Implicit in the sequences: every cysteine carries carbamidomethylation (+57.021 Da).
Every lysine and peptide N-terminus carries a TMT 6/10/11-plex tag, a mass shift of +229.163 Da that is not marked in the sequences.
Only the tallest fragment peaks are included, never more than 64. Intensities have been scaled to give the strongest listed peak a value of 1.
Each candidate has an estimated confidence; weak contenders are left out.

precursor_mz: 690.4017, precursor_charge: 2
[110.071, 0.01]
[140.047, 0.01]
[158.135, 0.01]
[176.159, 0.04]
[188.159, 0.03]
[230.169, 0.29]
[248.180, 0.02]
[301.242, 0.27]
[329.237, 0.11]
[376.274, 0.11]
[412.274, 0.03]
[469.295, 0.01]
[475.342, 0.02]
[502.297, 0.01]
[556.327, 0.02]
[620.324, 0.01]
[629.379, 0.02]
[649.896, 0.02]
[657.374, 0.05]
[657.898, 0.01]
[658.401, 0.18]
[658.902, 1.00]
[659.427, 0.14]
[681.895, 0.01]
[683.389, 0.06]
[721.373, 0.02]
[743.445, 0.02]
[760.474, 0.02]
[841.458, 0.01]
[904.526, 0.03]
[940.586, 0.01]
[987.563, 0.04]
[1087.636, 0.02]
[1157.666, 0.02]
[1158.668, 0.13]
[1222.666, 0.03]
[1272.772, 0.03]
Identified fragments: 230.169: intact tag, 301.242: a1, 329.237: b1, 376.274: y1, 412.274: b2-CH4SO, 469.295: b3-CH4SO, 475.342: y2, 556.327: b4-CH4SO, 620.324: b4, 657.374: b5-CH4SO, 658.401: precursor-CH4SO 2+, 659.427: y4, 721.373: b5, 743.445: y5-NH3, 760.474: y5, 841.458: b7-CH4SO, 904.526: y7, 987.563: y8-CH4SO
Leading candidate: VM[Oxidation]GSTPSVK (secure)
Modified residues: oxidation on M2
Molecular formula: C54[13C]8H108N12[15N]2O18S
Calculated monoisotopic mass: 1378.7896 Da
Backbone bonds with an ion: 6 of 8
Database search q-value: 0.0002
Protein: Uncharacterized protein (NEMVEDRAFT_v1g243534, A7S8C3)
Position in protein: 308-316
Taxon: Nematostella vectensis
Precursor neutral mass: 1378.789 Da

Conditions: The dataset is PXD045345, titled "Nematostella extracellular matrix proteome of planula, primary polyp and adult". The material is from Nematostella vectensis. Recorded for this sample: material: decellularized mesoglea (extracellular matrix). The digestion used trypsin. Instrument of acquisition: Q Exactive.